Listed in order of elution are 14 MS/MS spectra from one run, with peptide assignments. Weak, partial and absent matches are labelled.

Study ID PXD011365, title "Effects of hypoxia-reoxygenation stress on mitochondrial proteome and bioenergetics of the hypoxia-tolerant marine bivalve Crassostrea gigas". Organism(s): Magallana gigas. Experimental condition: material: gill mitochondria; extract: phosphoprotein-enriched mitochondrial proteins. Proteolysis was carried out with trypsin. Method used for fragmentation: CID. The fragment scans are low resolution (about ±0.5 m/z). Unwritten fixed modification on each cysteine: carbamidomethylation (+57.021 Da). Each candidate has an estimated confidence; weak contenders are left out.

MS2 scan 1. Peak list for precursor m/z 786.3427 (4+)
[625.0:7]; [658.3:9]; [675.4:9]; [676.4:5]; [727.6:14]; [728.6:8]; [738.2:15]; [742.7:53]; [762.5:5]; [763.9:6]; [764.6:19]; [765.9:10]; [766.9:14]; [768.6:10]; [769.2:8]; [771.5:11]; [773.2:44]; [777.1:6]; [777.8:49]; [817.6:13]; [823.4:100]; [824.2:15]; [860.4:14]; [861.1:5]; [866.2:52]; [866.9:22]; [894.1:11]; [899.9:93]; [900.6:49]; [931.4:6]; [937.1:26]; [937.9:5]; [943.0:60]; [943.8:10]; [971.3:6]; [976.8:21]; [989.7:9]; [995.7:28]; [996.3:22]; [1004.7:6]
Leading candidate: no peptide assigned

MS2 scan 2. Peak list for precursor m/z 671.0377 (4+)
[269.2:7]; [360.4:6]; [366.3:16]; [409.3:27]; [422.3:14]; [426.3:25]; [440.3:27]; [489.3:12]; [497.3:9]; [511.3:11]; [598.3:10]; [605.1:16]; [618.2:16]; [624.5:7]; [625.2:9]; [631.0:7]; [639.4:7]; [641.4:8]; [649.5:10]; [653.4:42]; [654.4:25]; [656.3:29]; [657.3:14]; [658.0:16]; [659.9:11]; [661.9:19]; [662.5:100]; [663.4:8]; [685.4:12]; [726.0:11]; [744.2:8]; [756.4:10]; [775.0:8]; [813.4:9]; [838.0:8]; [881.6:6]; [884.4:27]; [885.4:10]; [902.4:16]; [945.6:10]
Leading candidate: YSSDNHETTSSSHAGISQSSEEANR
Posterior probability: 90%
Precursor mass error: -0.6 ppm | From protein: Active breakpoint cluster region-related protein (A0A8W8K3P3)
Peak annotations: 360.4 -> y3, 489.3 -> y4, 618.2 -> y5, 838.0 -> b16 2+, 881.6 -> b17 2+, 945.6 -> b18 2+, 775.0 -> b22 3+, 902.4 -> y8-H2O

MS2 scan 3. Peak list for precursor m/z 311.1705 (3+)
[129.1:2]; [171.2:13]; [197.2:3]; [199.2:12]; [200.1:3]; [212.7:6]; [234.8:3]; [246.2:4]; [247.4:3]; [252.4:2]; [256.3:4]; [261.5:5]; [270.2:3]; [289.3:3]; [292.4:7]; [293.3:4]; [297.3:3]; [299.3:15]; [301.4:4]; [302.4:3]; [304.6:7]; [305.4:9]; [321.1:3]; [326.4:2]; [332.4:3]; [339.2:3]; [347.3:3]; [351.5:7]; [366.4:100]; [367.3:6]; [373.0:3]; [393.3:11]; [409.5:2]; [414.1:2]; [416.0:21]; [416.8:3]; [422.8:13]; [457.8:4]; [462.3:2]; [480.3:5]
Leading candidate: SNHISFVK
Posterior probability: 75%
Next best: anything else [25%]
Peak annotations: 246.2 -> y2, 393.3 -> y3, 480.3 -> y4, 422.8 -> y7 2+, 339.2 -> b3, 305.4 -> precursor-H2O 3+

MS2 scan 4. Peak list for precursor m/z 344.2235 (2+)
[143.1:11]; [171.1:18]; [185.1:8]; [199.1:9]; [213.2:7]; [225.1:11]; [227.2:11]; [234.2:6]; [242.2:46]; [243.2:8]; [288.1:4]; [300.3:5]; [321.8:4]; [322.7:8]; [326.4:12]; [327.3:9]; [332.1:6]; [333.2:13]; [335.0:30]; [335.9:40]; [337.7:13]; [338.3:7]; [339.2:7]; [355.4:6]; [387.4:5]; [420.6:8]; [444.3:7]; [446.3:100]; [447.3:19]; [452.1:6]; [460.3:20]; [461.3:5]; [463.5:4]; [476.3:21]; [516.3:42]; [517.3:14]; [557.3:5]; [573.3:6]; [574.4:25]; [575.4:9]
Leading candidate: not identified

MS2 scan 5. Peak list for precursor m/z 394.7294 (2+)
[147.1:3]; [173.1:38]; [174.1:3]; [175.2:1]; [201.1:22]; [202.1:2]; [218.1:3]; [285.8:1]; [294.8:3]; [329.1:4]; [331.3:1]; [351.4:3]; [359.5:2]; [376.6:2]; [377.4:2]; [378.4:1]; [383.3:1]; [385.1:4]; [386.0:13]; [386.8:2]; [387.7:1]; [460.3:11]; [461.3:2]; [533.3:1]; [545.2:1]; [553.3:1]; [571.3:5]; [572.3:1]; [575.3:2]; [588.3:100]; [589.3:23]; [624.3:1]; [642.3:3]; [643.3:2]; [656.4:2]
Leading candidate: SLQELAK
Posterior probability: 95%
Precursor mass error: +0.4 ppm
Peak annotations: 147.1 -> y1, 218.1 -> y2, 460.3 -> y4, 588.3 -> y5, 294.8 -> y5 2+, 351.4 -> y6 2+, 201.1 -> b2, 329.1 -> b3, 642.3 -> b6, 173.1 -> a2, 386.0 -> precursor-H2O 2+, 461.3 -> y4 isotope, 589.3 -> y5 isotope, 643.3 -> b6 isotope

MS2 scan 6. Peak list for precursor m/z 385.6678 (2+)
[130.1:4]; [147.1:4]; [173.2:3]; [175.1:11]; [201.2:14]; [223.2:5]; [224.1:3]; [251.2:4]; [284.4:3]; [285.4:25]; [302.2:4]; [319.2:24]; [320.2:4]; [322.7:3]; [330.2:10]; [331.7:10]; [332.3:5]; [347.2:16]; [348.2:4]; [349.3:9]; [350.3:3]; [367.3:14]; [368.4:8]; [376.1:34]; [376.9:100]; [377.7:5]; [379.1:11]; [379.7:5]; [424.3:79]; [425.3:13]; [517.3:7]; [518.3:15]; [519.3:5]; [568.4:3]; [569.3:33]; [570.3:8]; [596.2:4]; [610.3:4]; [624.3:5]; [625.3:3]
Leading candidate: not identified

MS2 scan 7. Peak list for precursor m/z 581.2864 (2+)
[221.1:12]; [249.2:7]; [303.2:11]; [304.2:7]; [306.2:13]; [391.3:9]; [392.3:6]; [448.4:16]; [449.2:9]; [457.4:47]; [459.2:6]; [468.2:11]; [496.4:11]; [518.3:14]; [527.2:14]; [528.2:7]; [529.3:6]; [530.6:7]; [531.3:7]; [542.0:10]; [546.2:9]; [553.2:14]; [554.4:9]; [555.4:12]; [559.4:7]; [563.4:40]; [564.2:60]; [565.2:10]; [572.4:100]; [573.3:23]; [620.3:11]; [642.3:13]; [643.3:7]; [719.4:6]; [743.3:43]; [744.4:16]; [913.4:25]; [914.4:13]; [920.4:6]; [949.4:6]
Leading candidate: NAEQVTAICR
Posterior probability: 30%
Next best: TFSISDAHQR [5%]; anything else [65%]
Different peptides fit this precursor.
Peak annotations, assuming the first: 448.4 -> y3, 620.3 -> y5, 719.4 -> y6, 542.0 -> b5, 572.4 -> precursor-H2O 2+

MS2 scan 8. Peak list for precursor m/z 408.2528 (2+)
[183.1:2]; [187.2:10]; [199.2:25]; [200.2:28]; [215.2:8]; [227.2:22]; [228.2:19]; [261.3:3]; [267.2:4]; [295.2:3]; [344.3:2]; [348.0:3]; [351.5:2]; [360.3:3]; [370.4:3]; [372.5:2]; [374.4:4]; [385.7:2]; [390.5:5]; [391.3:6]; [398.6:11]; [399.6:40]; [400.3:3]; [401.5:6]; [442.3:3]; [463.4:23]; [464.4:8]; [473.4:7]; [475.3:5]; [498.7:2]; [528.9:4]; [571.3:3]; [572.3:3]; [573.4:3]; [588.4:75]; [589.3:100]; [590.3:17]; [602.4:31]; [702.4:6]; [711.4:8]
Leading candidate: LNTLLNK
Posterior probability: 50%
Next best: LLNTNLK [15%]; KVDVLNK [10%]; anything else [25%]
Different peptides fit this precursor.
Peak annotations, assuming the first: 261.3 -> y2, 374.4 -> y3, 588.4 -> y5, 702.4 -> y6, 442.3 -> b4, 571.3 -> y5-NH3, 200.2 -> a2, 399.6 -> precursor-H2O 2+

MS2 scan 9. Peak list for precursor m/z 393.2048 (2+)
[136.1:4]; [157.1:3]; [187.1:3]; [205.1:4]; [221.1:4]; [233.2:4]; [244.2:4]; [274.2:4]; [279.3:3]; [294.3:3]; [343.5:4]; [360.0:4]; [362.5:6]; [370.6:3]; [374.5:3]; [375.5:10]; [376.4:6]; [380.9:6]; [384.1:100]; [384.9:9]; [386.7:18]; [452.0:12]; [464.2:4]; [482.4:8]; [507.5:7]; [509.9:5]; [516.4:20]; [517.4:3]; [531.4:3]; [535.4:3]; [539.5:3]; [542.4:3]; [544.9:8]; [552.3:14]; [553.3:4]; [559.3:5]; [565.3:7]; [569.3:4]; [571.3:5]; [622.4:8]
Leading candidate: unidentified

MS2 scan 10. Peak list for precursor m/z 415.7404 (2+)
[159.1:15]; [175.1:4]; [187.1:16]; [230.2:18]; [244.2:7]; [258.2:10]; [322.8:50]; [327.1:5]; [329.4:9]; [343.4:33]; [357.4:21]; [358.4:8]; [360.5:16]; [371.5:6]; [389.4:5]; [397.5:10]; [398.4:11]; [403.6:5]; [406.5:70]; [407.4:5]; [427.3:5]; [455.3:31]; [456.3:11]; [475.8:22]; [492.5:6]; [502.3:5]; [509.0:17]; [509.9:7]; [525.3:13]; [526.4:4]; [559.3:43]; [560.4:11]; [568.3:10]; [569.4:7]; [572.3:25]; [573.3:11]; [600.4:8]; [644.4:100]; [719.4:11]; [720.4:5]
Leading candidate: SVAIGEVR
Posterior probability: 70%
Next best: anything else [30%]
Peak annotations: 175.1 -> y1, 644.4 -> y6, 322.8 -> y6 2+, 187.1 -> b2, 258.2 -> b3, 159.1 -> a2, 230.2 -> a3, 406.5 -> precursor-H2O 2+

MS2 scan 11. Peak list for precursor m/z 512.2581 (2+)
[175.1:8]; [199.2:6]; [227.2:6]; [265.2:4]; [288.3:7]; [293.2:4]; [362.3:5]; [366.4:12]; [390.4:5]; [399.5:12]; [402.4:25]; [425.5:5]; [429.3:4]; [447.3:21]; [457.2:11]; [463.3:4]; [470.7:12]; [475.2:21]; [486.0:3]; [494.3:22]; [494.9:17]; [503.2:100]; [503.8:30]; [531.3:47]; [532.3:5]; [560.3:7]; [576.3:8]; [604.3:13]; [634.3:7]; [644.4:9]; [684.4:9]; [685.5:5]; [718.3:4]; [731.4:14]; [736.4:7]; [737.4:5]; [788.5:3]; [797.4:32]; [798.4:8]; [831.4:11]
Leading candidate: EYSLENIR
Posterior probability: 99%
Precursor mass error: -1.6 ppm
Peak annotations: 175.1 -> y1, 288.3 -> y2, 402.4 -> y3, 531.3 -> y4, 644.4 -> y5, 731.4 -> y6, 366.4 -> y6 2+, 293.2 -> b2, 736.4 -> b6, 362.3 -> b3-H2O, 475.2 -> b4-H2O, 604.3 -> b5-H2O, 718.3 -> b6-H2O, 831.4 -> b7-H2O, 265.2 -> a2, 503.2 -> precursor-H2O 2+, 532.3 -> y4 isotope

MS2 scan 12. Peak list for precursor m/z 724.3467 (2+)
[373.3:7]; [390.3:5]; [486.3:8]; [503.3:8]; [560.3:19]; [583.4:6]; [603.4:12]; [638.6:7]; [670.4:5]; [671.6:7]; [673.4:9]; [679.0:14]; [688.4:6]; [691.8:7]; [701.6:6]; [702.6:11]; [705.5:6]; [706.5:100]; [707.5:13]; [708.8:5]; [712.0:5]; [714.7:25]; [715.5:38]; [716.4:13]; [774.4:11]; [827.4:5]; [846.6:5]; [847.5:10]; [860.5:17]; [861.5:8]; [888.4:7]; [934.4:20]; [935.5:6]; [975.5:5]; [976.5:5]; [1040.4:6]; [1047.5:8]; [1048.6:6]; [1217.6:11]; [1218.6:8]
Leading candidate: not identified

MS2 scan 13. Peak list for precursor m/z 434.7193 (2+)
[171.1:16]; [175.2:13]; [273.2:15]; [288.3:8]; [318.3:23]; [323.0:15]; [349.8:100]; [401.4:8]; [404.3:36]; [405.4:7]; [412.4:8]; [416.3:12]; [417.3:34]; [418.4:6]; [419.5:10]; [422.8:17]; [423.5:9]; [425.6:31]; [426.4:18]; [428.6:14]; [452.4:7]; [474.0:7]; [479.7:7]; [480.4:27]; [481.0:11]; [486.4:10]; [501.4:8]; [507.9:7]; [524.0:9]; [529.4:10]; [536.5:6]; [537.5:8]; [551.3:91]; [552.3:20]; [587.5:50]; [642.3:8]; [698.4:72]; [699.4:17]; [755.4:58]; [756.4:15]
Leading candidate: LGFFNDR
Posterior probability: 85%
Next best: anything else [15%]
Precursor mass error: +0.2 ppm
Peak annotations: 175.2 -> y1, 404.3 -> y3, 551.3 -> y4, 698.4 -> y5, 349.8 -> y5 2+, 755.4 -> y6, 171.1 -> b2, 318.3 -> b3, 273.2 -> y2-NH3, 425.6 -> precursor-H2O 2+, 405.4 -> y3 isotope, 552.3 -> y4 isotope, 699.4 -> y5 isotope, 756.4 -> y6 isotope

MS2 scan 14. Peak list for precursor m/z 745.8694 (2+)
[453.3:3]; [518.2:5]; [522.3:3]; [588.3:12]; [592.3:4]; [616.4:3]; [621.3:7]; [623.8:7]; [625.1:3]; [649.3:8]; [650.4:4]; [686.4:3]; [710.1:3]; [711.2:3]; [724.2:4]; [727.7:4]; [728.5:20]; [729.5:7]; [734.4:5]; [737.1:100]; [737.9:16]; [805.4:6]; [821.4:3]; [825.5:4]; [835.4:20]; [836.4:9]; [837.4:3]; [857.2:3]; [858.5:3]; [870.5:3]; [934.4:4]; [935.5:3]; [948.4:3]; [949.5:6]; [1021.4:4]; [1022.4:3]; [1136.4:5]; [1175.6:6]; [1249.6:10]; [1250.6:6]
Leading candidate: QILDSVWMEGNAK
Posterior probability: 99%
Precursor mass error: +0.5 ppm
Peak annotations: 518.2 -> y5, 649.3 -> y6, 835.4 -> y7, 934.4 -> y8, 1021.4 -> y9, 1136.4 -> y10, 1249.6 -> y11, 453.3 -> b4-NH3, 825.5 -> b7-NH3, 737.1 -> precursor-H2O 2+, 650.4 -> y6 isotope, 836.4 -> y7 isotope, 1022.4 -> y9 isotope, 1250.6 -> y11 isotope